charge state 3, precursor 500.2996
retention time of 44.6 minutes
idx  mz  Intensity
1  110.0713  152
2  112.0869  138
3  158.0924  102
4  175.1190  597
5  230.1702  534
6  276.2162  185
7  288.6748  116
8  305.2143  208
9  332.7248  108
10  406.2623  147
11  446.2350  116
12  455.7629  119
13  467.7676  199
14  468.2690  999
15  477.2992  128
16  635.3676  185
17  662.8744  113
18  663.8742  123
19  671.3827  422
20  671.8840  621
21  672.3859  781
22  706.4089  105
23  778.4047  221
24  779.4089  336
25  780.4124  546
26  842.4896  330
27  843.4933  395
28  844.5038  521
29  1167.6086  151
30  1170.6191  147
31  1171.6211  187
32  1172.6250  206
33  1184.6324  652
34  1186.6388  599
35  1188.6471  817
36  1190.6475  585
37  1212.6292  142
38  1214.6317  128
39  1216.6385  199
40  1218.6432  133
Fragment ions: 175.1190 = y1+ +R, 332.7248 = y3++ +GK[+304.2071], 406.2623 = b1+ +[+304.2071]-T, 477.2992 = b2+ +A, 635.3676 = b4+ +TG, 706.4089 = b5+ +A, 158.0924 = y1-NH3+, 112.0869 = R-NH3 immonium, 305.2143 = cleaved tag
Rank 1: [+304.2071]-TATGAEGK[+304.2071]R
Confidence: probable
Formula: C51[13C]14H113N15[15N]4O20
Bond coverage: 6 of 8
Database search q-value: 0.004
From protein: Peptidyl-prolyl cis-trans isomerase FKBP2 (FKBP2, P26885)
Position in protein: 21-29
Neutral mass: 1497.877 Da
Specificity: one end was not made by the enzyme
Order taken from the database: T3-G4, G7-K8

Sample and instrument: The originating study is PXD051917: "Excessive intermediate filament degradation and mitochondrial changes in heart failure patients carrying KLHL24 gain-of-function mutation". Taxon: Homo sapiens. Digestion: trypsin. Fragmentation was carried out by HCD, with Orbitrap Exploris 480 as the instrument.